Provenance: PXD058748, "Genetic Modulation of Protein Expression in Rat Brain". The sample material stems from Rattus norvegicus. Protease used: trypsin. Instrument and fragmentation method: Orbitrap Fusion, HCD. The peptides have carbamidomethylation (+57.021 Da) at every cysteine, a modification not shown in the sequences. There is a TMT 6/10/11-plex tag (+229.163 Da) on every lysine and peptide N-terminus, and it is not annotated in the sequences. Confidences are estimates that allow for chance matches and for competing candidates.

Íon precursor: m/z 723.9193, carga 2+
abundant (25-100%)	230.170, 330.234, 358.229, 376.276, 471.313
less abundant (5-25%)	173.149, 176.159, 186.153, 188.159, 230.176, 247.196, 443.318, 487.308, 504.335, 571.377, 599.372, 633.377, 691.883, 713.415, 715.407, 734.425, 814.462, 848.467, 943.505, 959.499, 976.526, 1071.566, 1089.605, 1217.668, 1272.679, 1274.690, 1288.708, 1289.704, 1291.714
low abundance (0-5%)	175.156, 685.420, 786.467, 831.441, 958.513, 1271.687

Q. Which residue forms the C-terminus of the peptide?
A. Residue: lysine (K).

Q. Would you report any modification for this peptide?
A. No reportable modification.

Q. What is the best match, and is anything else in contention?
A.
- QIQNTEQK 0.99

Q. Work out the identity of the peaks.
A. 230.170 is tag ion, 330.234 is a1+, 358.229 is b1+, 376.276 is y1+, 443.318 is a2+, 471.313 is b2+, 487.308 is y2-NH3+, 504.335 is y2+, 571.377 is a3+, 599.372 is b3+, 633.377 is y3+, 685.420 is a4+, 713.415 is b4+, 715.407 is parent-NH3++, 734.425 is y4+, 786.467 is a5+, 814.462 is b5+, 831.441 is y5-NH3+, 848.467 is y5+, 943.505 is b6+, 958.513 is y6-H2O+, 959.499 is y6-NH3+, 976.526 is y6+, 1071.566 is b7+, 1089.605 is y7+

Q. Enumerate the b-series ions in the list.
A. b1, b2, b3, b4, b5, b6 and b7.